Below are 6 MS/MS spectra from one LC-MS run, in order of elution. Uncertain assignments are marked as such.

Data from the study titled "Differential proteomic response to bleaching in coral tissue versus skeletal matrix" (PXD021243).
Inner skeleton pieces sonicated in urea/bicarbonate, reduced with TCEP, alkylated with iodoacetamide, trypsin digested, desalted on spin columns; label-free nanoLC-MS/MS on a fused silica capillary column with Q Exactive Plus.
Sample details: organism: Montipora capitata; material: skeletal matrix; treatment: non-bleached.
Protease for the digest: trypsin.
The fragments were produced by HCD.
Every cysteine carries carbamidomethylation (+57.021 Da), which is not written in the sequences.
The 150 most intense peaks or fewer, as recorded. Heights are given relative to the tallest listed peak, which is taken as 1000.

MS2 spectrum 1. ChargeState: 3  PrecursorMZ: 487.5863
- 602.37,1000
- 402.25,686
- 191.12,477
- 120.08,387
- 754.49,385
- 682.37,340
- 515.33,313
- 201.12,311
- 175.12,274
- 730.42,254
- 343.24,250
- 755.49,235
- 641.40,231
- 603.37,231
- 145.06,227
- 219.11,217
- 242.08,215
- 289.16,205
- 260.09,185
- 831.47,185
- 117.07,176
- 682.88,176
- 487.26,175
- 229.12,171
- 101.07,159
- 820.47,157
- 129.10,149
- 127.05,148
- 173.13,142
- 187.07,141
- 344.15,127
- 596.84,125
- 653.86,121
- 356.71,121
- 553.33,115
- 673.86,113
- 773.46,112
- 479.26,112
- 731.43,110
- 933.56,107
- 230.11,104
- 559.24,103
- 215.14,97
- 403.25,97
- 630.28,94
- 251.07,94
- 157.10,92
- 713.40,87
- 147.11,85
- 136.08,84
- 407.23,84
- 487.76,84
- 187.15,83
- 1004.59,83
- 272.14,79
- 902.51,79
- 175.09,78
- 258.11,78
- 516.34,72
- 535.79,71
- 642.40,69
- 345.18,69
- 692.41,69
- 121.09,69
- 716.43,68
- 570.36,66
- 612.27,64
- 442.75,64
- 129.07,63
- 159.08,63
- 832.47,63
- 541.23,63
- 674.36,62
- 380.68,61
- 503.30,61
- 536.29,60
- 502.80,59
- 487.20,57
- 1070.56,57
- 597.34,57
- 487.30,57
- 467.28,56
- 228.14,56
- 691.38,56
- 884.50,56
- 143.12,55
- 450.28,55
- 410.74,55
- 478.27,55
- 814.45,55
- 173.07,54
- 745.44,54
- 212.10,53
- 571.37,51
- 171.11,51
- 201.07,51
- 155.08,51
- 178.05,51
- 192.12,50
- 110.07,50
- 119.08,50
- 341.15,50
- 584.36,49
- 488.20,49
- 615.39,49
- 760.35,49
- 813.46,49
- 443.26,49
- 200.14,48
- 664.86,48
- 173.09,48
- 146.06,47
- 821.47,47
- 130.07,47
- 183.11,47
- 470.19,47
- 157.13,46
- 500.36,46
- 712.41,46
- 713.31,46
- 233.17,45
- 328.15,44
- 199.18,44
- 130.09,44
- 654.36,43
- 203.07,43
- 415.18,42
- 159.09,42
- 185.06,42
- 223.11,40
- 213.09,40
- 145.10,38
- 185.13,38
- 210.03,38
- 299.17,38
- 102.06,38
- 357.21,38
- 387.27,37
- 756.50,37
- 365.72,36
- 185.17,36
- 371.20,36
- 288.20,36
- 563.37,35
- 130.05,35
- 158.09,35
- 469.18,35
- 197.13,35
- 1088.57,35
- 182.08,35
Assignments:
175.12	y1 +R
289.16	y2 +N
402.25	y3 +L
515.33	y4 +L
602.37	y5 +S
730.42	y6 +Q
365.72	y6 2+
831.47	y7 +T
902.51	y8 +A
1088.57	y10 +DA
145.06	b2 +GS
260.09	b3 +D
559.24	b6 +LDA
630.28	b7 +A
158.09	y1-NH3
272.14	y2-NH3
584.36	y5-H2O
712.41	y6-H2O
713.40	y6-NH3
356.71	y6-H2O 2+
813.46	y7-H2O
814.45	y7-NH3
407.23	y7-H2O 2+
884.50	y8-H2O
442.75	y8-H2O 2+
478.27	y9-H2O 2+
1070.56	y10-H2O
535.79	y10-H2O 2+
127.05	b2-H2O
242.08	b3-H2O
470.19	b5-H2O
541.23	b6-H2O
612.27	b7-H2O
713.31	b8-H2O
117.07	a2
145.10	int. AT-CO
155.08	int. AT-H2O
159.08	int. DA-CO
173.09	int. AT
173.13	int. SL-CO
183.11	int. SL-H2O
185.06	int. SD-H2O
187.07	int. DA
200.14	int. LN-CO
201.12	int. SL
203.07	int. SD
212.10	int. TQ-H2O
228.14	int. LN
229.12	int. DL
230.11	int. TQ
258.11	int. DAA
344.15	int. DLD
371.20	int. LDAA
415.18	int. DLDA
101.07	imm(Q)
357.21	y6-H2O 2+ 13C
403.25	y3 13C
443.26	y8-H2O 2+ 13C
516.34	y4 13C
536.29	y10-H2O 2+ 13C
603.37	y5 13C
731.43	y6 13C
832.47	y7 13C
Interpretation: GSDLDAATQSLLNR [confident, 99%]
Error: +7.1 ppm; Explained intensity: 51%

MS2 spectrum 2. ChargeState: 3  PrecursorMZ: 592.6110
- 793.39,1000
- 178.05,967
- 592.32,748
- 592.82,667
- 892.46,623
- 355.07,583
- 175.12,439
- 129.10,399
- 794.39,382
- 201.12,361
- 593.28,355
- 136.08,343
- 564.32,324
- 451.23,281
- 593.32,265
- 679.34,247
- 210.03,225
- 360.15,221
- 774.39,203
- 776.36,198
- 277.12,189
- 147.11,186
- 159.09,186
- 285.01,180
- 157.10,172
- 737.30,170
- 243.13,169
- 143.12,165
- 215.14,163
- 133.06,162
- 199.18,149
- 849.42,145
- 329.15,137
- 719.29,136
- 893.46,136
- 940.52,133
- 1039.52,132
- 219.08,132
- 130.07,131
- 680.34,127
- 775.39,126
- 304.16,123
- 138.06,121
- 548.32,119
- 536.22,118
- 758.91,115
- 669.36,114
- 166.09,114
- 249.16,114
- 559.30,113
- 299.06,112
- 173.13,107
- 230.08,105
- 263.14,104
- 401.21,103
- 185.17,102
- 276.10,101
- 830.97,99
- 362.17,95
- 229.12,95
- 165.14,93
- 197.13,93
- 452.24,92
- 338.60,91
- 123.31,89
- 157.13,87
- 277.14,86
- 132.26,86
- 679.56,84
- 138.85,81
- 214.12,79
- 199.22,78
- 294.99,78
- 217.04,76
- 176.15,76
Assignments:
175.12	y1 +R
304.16	y2 +E
451.23	y3 +F
564.32	y4 +L
679.34	y5 +D
793.39	y6 +N
892.46	y7 +V
1039.52	y8 +F
276.10	b3 +GMS
536.22	b5 +IM(ox)
737.30	b7 +NS
776.36	y6-NH3
719.29	b7-H2O
329.15	int. VND
452.24	y3 13C
680.34	y5 13C
794.39	y6 13C
893.46	y7 13C
Interpretation: GMSIM(ox)NSFVNDLFER [fairly confident, 95%]
Error: +5.2 ppm; Explained intensity: 31%

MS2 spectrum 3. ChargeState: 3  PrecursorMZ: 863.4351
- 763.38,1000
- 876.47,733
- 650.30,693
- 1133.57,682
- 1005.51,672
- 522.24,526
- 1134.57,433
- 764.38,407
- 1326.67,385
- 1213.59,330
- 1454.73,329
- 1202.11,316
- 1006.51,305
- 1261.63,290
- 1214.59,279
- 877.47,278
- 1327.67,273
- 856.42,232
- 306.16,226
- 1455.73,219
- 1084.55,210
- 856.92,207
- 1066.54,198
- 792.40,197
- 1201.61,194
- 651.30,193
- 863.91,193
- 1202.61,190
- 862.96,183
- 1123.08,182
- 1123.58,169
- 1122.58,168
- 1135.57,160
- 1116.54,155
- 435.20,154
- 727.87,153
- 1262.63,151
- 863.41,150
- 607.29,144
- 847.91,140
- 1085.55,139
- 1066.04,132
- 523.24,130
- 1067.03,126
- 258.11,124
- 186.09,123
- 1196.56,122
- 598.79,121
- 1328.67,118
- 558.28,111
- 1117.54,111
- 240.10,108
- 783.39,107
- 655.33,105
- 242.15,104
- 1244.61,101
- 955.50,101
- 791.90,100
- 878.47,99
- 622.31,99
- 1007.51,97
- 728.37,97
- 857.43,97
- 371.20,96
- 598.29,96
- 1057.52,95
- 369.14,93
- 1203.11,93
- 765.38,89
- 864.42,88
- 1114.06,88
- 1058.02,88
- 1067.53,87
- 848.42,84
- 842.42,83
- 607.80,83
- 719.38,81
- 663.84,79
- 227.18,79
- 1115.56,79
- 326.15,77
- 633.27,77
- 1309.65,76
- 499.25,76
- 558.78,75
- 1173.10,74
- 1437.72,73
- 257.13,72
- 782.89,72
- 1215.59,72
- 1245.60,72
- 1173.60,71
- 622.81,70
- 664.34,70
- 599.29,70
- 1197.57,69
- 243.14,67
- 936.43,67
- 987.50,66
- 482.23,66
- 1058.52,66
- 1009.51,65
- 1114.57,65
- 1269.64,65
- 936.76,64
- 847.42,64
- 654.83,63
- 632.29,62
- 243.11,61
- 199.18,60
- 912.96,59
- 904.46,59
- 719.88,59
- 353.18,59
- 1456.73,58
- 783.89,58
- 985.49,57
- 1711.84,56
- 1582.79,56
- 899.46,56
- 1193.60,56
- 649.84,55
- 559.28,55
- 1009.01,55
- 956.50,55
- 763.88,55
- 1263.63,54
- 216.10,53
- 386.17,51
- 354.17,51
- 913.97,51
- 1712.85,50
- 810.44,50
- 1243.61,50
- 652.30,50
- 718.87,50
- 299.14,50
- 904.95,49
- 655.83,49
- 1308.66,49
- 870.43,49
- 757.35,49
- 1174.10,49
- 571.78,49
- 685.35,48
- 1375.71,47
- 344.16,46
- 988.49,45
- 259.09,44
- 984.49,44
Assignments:
1116.54	y18 2+
242.15	b2 +LQ
1582.79	b13
791.90	b13 2+
842.42	b14 2+ +T
987.50	y8-NH3
782.89	b13-H2O 2+
783.39	b13-NH3 2+
783.89	b13-NH3 2+ 13C
792.40	b13 2+ 13C
988.49	y8-NH3 13C
Interpretation: LQIWDTAGQERFHTITTSYYR selected as M+2 [doubtful, 30%]; or EELLFLEMEQLEKEKHQSDGR [doubtful, 25%]; or something else [tentative, 45%]
Different peptides fit this precursor.

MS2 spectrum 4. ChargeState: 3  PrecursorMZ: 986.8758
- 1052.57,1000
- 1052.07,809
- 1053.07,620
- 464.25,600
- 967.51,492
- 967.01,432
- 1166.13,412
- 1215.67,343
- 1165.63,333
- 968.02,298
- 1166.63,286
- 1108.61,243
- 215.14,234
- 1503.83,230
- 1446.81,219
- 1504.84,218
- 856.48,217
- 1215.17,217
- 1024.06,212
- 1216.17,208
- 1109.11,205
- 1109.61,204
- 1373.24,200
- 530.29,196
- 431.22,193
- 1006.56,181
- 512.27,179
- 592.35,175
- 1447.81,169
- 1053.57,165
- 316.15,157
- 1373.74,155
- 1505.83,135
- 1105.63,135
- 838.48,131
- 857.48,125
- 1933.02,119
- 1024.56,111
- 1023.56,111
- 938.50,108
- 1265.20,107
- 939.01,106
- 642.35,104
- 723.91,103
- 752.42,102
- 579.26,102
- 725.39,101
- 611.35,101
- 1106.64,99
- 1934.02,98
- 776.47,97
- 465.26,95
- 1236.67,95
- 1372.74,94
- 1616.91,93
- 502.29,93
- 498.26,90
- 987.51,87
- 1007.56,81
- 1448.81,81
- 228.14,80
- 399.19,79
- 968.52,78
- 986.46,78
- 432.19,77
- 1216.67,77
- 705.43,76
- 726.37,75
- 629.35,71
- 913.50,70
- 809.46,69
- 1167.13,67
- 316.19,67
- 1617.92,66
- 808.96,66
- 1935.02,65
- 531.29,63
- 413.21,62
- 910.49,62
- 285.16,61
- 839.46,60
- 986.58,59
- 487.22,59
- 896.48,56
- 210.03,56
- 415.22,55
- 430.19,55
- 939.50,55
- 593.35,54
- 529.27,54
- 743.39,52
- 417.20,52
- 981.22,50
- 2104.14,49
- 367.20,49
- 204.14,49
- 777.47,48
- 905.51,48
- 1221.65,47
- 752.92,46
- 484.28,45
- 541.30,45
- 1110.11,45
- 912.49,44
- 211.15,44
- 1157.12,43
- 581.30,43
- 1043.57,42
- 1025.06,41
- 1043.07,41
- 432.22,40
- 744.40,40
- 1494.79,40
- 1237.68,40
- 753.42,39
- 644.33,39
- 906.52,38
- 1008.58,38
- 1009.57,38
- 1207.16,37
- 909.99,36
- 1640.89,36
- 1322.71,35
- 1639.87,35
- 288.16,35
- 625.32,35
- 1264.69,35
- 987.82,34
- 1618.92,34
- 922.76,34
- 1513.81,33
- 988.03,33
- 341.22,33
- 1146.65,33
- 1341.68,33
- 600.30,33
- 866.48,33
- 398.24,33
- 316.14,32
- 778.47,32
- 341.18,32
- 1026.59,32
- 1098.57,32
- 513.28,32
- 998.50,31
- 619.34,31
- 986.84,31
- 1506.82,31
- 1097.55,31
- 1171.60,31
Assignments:
204.14	y2 +GK
367.20	y3 +Y
464.25	y4 +P
592.35	y5 +K
705.43	y6 +L
776.47	y7 +A
905.51	y8 +E
1006.56	y9 +T
1105.63	y10 +V
1236.67	y11 +M
1446.81	y13 +PL
723.91	y13 2+
1503.83	y14 +G
752.42	y14 2+
1616.91	y15 +L
808.96	y15 2+
866.48	y16 2+ +D
909.99	y17 2+ +S
938.50	y18 2+ +G
1933.02	y19 +G
967.01	y19 2+
1023.56	y20 2+ +I
1052.07	y21 2+ +G
1108.61	y22 2+ +I
1165.63	y23 2+ +N
1215.17	y24 2+ +V
1264.69	y25 2+ +V
1372.74	y27 2+ +TD
1043.07	y21-H2O 2+
1157.12	y23-NH3 2+
1322.71	b14-H2O
211.15	int. PL
215.14	int. IT
228.14	int. NI
285.16	int. NIG
316.15	int. TDV
341.22	int. IGIG
398.24	int. NIGI
415.22	int. TDVV
465.26	y4 13C
593.35	y5 13C
752.92	y14 2+ 13C
753.42	y14 2+ 13C2
777.47	y7 13C
778.47	y7 13C2
809.46	y15 2+ 13C
906.52	y8 13C
910.49	y17 2+ 13C
939.01	y18 2+ 13C
939.50	y18 2+ 13C2
967.51	y19 2+ 13C
968.02	y19 2+ 13C2
968.52	y19 2+ 13C3
1007.56	y9 13C
1024.06	y20 2+ 13C
1024.56	y20 2+ 13C2
1025.06	y20 2+ 13C3
1043.57	y21-H2O 2+ 13C
1052.57	y21 2+ 13C
1053.07	y21 2+ 13C2
1053.57	y21 2+ 13C3
1106.64	y10 13C
1109.11	y22 2+ 13C
1109.61	y22 2+ 13C2
1110.11	y22 2+ 13C3
1166.13	y23 2+ 13C
1166.63	y23 2+ 13C2
1167.13	y23 2+ 13C3
1215.67	y24 2+ 13C
1216.17	y24 2+ 13C2
1216.67	y24 2+ 13C3
1237.68	y11 13C
1265.20	y25 2+ 13C
1373.24	y27 2+ 13C
1373.74	y27 2+ 13C2
1447.81	y13 13C
1448.81	y13 13C2
1504.84	y14 13C
1505.83	y14 13C2
1617.92	y15 13C
1618.92	y15 13C2
1934.02	y19 13C
1935.02	y19 13C2
Interpretation: VITDVVNIGIGGSDLGPLMVTEALKPYGK selected as M+2 [tentative, 50%]; or VITDVVN(deam)IGIGGSDLGPLMVTEALKPYGK selected as M+1 [doubtful, 35%]
Either deamidation, or the instrument picked a heavier isotope.

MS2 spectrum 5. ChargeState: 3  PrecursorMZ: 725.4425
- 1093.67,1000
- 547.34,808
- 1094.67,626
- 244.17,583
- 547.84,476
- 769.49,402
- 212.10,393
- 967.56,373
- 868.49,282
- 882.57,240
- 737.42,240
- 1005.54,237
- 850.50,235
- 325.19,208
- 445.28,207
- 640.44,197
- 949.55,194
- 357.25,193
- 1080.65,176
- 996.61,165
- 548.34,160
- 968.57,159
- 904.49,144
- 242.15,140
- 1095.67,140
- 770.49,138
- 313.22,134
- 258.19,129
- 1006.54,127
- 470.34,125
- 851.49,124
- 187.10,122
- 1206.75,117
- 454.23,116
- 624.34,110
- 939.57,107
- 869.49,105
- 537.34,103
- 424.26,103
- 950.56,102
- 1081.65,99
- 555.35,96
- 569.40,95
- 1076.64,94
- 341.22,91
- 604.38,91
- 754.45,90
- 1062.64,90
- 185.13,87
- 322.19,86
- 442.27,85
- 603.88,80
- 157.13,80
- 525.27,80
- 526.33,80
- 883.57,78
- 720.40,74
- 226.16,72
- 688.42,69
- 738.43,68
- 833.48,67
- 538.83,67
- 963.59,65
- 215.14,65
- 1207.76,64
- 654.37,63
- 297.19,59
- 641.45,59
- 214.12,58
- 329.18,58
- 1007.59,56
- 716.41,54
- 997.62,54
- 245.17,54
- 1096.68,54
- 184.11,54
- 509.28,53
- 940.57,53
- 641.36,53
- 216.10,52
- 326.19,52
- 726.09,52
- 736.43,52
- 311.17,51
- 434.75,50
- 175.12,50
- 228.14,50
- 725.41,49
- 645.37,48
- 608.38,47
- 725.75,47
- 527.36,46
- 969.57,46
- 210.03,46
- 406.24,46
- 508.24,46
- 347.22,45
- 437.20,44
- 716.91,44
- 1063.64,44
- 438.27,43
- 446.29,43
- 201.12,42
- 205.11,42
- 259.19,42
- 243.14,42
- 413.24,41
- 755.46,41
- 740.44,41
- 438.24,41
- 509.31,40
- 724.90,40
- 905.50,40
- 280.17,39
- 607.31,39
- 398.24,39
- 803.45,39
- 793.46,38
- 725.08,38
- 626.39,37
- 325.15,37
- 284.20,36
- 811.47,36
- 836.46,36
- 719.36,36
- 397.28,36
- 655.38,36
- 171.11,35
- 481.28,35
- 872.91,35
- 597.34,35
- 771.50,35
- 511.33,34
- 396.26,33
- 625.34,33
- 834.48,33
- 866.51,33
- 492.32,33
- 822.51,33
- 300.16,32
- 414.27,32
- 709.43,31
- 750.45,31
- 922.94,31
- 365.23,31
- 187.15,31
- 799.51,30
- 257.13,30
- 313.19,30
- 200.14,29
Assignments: nothing assigned
Interpretation: no peptide assigned

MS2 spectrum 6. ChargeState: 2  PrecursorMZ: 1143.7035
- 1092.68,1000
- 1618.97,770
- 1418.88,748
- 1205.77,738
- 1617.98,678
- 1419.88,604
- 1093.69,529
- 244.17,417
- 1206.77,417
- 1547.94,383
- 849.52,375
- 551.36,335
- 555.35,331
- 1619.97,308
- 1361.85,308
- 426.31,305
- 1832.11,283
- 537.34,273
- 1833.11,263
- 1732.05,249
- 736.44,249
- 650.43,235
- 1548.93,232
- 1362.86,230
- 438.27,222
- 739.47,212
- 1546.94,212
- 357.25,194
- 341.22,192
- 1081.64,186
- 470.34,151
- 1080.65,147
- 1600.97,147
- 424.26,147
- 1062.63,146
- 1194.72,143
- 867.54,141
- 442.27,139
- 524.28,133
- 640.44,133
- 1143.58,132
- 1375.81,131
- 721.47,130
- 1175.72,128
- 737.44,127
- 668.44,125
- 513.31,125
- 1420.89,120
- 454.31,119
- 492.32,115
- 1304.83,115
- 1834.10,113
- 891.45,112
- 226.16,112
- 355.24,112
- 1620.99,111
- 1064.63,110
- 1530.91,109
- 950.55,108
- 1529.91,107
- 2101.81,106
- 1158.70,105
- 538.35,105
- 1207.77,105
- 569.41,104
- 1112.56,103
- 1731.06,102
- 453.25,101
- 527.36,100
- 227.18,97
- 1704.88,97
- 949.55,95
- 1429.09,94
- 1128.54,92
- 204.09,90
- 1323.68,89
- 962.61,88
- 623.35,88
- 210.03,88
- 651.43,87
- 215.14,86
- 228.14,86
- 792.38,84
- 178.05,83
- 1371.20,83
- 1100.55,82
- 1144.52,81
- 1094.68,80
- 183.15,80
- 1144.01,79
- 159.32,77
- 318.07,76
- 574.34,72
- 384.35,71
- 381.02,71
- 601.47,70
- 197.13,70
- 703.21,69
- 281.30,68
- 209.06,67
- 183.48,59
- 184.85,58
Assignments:
244.17	y2 +PK
357.25	y3 +L
470.34	y4 +L
569.41	y5 +V
640.44	y6 +A
1092.68	y10
1205.77	y11 +L
1304.83	y12 +V
1361.85	y13 +G
1418.88	y14 +G
1546.94	y15 +Q
1617.98	y16 +A
1731.06	y17 +I
1832.11	y18 +T
227.18	b2 +LL
355.24	b4 +AG
454.31	b5 +V
555.35	b6 +T
668.44	b7 +I
739.47	b8 +A
867.54	b9 +Q
1080.65	b12 +GGV
226.16	y2-H2O
1529.91	y15-NH3
537.34	b6-H2O
650.43	b7-H2O
721.47	b8-H2O
849.52	b9-H2O
1062.63	b12-H2O
1175.72	b13-H2O
426.31	a5
527.36	a6
197.13	int. TI-H2O
215.14	int. TI
228.14	int. NI
341.22	int. LAGV
424.26	int. VLPN
438.27	int. LPNI
453.25	int. PNIQ
524.28	int. PNIQA
623.35	int. PNIQAV
538.35	b6-H2O 13C
651.43	b7-H2O 13C
1093.69	y10 13C
1094.68	y10 13C2
1206.77	y11 13C
1207.77	y11 13C2
1362.86	y13 13C
1419.88	y14 13C
1420.89	y14 13C2
1530.91	y15-NH3 13C
1547.94	y15 13C
1548.93	y15 13C2
1618.97	y16 13C
1619.97	y16 13C2
1620.99	y16 13C3
1732.05	y17 13C
1833.11	y18 13C
1834.10	y18 13C2
Interpretation: LLAGVTIAQGGVLPNIQAVLLPK selected as M+1 [fairly confident, 90%]
Explained intensity: 76%